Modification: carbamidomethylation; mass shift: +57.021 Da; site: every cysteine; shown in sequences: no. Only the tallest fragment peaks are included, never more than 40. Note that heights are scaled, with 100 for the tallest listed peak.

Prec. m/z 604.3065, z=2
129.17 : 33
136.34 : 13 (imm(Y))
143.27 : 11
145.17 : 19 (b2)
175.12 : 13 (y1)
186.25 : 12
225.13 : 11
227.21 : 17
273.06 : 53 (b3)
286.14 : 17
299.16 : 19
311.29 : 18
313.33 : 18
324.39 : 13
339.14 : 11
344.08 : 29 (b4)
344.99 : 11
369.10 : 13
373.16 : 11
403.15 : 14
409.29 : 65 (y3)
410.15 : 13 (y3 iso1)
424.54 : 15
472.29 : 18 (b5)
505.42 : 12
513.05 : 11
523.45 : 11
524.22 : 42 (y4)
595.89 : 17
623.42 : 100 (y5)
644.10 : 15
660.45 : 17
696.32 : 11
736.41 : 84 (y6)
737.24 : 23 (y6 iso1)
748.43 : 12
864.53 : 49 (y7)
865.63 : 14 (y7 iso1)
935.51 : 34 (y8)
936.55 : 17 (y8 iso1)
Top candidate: SGQAQIVDYAR (secure, 99%)
Mods: none; Elemental formula: C51H82N16O18; Mass error: -0.7 ppm; Share of listed intensity explained: 62%; Bond coverage: 8 of 10; Protein: LLM class flavin-dependent oxidoreductase (KEC54_17265, A0AAX3W9R9); Residues: 336-346

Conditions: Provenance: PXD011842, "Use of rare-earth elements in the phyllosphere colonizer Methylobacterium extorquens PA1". The sample was obtained from Methylorubrum extorquens PA1. The study examines how rare-earth elements such as La3+ regulate methanol dehydrogenases and other proteins in the phyllosphere bacterium Methylobacterium extorquens PA1. Proteomes of bacteria recovered from Arabidopsis thaliana leaves (in planta) were compared with those of bacteria grown on plates, and La3+-regulated proteins were identified in defined media. Cells lysed in 8 M urea by sonication, reduced with TCEP, alkylated with iodoacetamide, trypsin-digested, C18-desalted; nanoLC on a 50 cm EASY-Spray C18 column, Orbitrap Fusion DDA top-speed with HCD and ion-trap MS2. Digestion of the proteins employed trypsin. The fragmentation method was HCD, and the measurements were made on Orbitrap Fusion. Fragment masses are of low resolution, good to about 0.5 m/z.